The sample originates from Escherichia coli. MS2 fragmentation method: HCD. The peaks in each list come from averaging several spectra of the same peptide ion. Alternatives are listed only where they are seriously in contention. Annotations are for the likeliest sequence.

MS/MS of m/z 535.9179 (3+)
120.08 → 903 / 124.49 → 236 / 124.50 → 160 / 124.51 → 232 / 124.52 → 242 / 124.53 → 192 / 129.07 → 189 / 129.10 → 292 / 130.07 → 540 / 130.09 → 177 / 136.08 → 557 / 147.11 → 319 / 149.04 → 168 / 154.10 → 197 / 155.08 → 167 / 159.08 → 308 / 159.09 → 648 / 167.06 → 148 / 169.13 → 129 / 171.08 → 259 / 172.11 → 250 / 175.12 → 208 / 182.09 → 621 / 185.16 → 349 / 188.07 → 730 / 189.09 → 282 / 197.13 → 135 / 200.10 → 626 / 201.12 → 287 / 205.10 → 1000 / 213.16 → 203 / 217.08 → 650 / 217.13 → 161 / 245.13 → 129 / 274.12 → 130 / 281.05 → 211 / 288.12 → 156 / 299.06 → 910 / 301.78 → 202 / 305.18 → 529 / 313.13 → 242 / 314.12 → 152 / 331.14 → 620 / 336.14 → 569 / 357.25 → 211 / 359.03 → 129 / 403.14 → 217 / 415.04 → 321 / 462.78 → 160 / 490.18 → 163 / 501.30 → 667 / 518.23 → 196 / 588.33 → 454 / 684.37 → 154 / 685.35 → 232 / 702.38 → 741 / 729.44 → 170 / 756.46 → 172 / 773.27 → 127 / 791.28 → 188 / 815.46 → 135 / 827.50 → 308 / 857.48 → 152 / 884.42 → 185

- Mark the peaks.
  147.11 (y1 +K), 305.18 (y3 +GT), 501.30 (y5 +PV), 588.33 (y6 +S), 702.38 (y7 +N), 815.46 (y8 +I), 217.08 (b2 +TD), 288.12 (b3 +A), 403.14 (b4 +D), 490.18 (b5 +S), 791.28 (b7 +WD), 129.10 (y1-H2O), 130.09 (y1-NH3), 684.37 (y7-H2O), 685.35 (y7-NH3), 773.27 (b7-H2O), 189.09 (a2), 159.09 (imm W)

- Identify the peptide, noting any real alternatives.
  TDADSWDINSPVGTK (prob. 99%)